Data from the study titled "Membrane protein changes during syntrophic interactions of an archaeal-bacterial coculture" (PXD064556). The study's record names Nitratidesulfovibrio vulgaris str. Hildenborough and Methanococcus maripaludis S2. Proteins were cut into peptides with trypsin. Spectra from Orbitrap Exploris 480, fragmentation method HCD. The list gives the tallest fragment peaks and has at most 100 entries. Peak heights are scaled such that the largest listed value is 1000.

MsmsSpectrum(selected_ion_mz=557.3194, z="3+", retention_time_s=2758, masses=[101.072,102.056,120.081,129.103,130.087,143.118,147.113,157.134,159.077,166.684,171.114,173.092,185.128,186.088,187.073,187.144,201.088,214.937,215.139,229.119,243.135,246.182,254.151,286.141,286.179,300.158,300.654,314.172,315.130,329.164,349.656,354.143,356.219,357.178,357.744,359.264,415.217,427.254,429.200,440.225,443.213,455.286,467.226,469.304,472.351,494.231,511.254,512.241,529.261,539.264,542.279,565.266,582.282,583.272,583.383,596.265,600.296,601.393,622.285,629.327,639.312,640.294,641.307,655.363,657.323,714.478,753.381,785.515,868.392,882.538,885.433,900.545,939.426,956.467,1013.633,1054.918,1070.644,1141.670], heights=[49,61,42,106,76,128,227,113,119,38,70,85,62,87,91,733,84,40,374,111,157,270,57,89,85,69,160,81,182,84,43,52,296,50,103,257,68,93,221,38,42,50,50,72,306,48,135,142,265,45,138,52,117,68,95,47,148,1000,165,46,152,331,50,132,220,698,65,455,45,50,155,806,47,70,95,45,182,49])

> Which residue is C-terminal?
Lysine, written K.

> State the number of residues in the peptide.
Number of residues: 16.

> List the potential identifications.
TLAENAGLDAIEILVK 0.99

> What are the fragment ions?
601.393	y5
900.545	y8
187.144	a2
714.478	y6
785.515	y7
215.139	b2
640.294	b7-17
472.351	y4
356.219	internal IEI
246.182	y2
529.261	b5
359.264	y3
147.113	y1
429.200	internal DAIE
657.323	b7
315.130	internal AEN
1070.644	y10
243.135	internal IE
885.433	b9
639.312	b7-18
600.296	b6
512.241	b5-17
511.254	b5-18
143.118	internal GL-28
159.077	internal DA-28
582.282	b6-18
157.134	internal LA-28
229.119	internal LD
129.103	y1-18
357.744	y6^2
1013.633	y9
583.383	y5-18
427.254	internal AIEI
187.073	internal DA
286.141	internal GLD
186.088	internal NA
286.179	b3
173.092	internal AE-28
201.088	internal AE
314.172	internal LAE
130.087	y1-17
469.304	internal IEIL
171.114	internal GL
956.467	b10
300.158	internal LDA
415.217	b4
583.272	b6-17
753.381	b8-17
185.128	internal LA
102.056	Imm-E
455.286	internal EILV
357.178	internal AGLD
882.538	y8-18
1141.670	y11
939.426	b10-17
629.327	a7
868.392	b9-17